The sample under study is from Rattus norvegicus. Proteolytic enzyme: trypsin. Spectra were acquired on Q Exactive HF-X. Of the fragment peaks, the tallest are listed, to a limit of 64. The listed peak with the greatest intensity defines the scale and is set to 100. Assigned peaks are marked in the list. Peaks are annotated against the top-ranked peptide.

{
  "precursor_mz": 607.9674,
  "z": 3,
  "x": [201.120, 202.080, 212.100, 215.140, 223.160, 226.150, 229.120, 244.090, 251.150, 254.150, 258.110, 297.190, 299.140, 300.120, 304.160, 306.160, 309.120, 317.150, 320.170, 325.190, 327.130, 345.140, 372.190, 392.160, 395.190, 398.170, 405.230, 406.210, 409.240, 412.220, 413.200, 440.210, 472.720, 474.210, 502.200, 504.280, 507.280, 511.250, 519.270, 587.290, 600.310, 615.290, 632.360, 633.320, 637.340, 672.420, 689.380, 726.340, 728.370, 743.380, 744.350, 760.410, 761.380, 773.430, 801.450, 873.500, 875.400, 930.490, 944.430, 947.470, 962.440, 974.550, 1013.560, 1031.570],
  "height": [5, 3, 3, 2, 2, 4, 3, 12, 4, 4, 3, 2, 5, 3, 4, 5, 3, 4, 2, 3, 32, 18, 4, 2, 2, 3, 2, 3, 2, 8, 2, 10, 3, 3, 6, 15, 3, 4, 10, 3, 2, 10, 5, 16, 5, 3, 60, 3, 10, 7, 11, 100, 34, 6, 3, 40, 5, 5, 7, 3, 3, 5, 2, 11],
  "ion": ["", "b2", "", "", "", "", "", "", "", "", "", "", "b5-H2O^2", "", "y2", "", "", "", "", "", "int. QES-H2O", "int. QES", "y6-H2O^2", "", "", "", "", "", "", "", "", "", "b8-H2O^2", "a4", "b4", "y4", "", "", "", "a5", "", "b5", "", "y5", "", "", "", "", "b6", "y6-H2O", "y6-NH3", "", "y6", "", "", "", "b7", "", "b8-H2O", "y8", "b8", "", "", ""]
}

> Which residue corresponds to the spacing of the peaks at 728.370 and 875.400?
Gap: 147.030 | Match: methionine (M) with oxidation | Residue mass: 147.035

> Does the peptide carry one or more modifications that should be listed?
Yes, oxidation on M7.

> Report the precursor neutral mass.
1820.880 Da, found by subtracting 1.00728 from the m/z and multiplying the difference by 3.

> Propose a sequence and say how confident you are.
SNYHLLM(ox)SVQESLER 99%

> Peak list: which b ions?
b2, b4, b5, b6, b7 and b8.